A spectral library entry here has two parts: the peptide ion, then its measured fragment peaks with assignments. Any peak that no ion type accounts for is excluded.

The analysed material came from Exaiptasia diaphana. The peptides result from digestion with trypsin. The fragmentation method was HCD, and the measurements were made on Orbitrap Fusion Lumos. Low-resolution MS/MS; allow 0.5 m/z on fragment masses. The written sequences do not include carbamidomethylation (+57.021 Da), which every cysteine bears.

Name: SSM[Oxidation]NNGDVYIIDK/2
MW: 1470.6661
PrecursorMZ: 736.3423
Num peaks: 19
129.09 999 y1-H2O
135.96 189 immonium Y
147.05 436 y1 or a2
175.13 186 b2
262.08 835 y2
304.06 183 b3-H2O
375.19 859 y3
376.17 276 y3 iso1
488.28 497 y4
533.13 146 b5-NH3
651.29 401 y5
750.33 306 y6
865.41 165 y7
922.46 496 y8
923.44 290 y8 iso1
1036.42 316 y9
1037.43 191 y9 iso1
1150.44 310 y10
1151.42 228 y10 iso1
Probability correct: 0.99

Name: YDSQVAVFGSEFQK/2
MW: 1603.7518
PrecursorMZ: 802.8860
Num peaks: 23
120.05 366 immonium F
129.12 608 y1-H2O
147.07 245 y1
275.20 178 y2
279.06 464 b2
422.17 308 y3
476.13 223 b4-H2O
494.19 202 b4
551.22 202 y4
593.19 217 b5
638.27 208 y5
647.18 180 b6-NH3
695.28 471 y6
696.32 207 y6 iso1
842.31 957 y7
843.31 363 y7 iso1
941.32 642 y8
942.34 267 y8 iso1
1012.39 999 y9
1013.40 536 y9 iso1
1054.37 174 b10
1111.42 411 y10
1112.38 273 y10 iso1
Probability correct: 0.99

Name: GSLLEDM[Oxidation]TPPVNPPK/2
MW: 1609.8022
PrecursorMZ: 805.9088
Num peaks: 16
129.12 640 y1-H2O
147.05 321 y1
226.05 178 y2-H2O
240.12 531 b3-H2O
244.11 450 y2
258.11 343 b3
341.13 896 y3
371.17 184 b4
438.20 182 y4-NH3
455.24 285 y4
744.25 191 b7-H2O
748.35 999 y7
749.44 456 y7 iso1
849.36 180 y8
996.38 222 y9
1111.46 263 y10
Probability correct: 0.99